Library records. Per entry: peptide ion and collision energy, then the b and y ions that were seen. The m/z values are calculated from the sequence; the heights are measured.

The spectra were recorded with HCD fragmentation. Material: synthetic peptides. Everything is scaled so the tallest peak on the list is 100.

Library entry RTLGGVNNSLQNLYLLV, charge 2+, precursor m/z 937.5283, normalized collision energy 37
231.170	25	y2
258.156	2	b2
371.240	13	b3
406.722	7	b8++
428.262	9	b4
450.238	32	b9++
485.283	7	b5
506.780	11	b10++
570.810	25	b11++
584.352	24	b6
627.831	45	b12++
684.373	100	b13++
698.394	25	b7
812.437	27	b8
899.469	50	b9
1012.553	79	b10
1140.612	39	b11
1254.655	35	b12
1367.739	18	b13
1503.817	11	y14
1530.802	11	b14

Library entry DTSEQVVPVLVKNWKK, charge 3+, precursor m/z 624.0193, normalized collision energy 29
147.113	10	y1
217.082	61	b2
275.208	4	y2
304.114	4	b3
352.216	1	y5++
401.750	2	y6++
433.157	7	b4
458.292	5	y7++
461.287	2	y3
507.827	2	y8++
556.353	100	y9++
561.215	6	b5
575.330	7	y4
605.887	57	y10++
655.421	41	y11++
660.284	5	b6
703.425	8	y5
719.451	43	y12++
759.352	1	b7
783.972	17	y13++
802.493	7	y6
827.488	37	y14++
878.012	1	y15++
915.577	9	y7
1014.646	2	y8
1111.699	50	y9
1210.767	7	y10
1309.835	2	y11

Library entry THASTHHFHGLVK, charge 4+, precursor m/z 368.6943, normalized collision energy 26
147.113	58	y1
208.647	9	y4++
239.114	98	b2
246.181	35	y2
277.176	12	y5++
279.829	35	y7+++
310.151	33	b3
318.148	16	b6++
325.515	19	y8+++
350.711	21	y6++
352.830	36	b9+++
359.265	10	y3
371.837	28	b10+++
386.678	23	b7++
388.209	15	y10+++
397.183	11	b4
409.532	15	b11+++
411.888	88	y11+++
416.287	78	y4
419.240	100	y7++
457.574	51	y12+++
460.212	9	b8++
487.770	30	y8++
528.742	11	b9++
538.293	16	y9++
553.346	17	y5
557.252	53	b10++
581.809	38	y10++
613.794	33	b11++
635.290	14	b6
700.414	11	y6
837.473	11	y7

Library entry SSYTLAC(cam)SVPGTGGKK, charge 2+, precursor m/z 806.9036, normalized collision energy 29
147.113	11	y1
389.251	7	y4
439.182	15	b4
547.320	8	y6
638.340	10	y13++
644.373	100	y7
830.473	15	y9
990.504	50	y10
1061.541	52	y11
1174.625	15	y12
1275.673	8	y13

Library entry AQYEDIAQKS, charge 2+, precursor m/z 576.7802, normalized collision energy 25
200.103	67	b2
234.145	12	y2
362.203	5	y3
363.166	8	b3
433.241	13	y4
477.232	6	y8++
492.209	3	b4
524.259	1	b9++
541.262	5	y9++
546.325	5	y5
607.236	4	b5
661.352	12	y6
720.320	9	b6
790.394	21	y7
919.416	5	b8
953.457	100	y8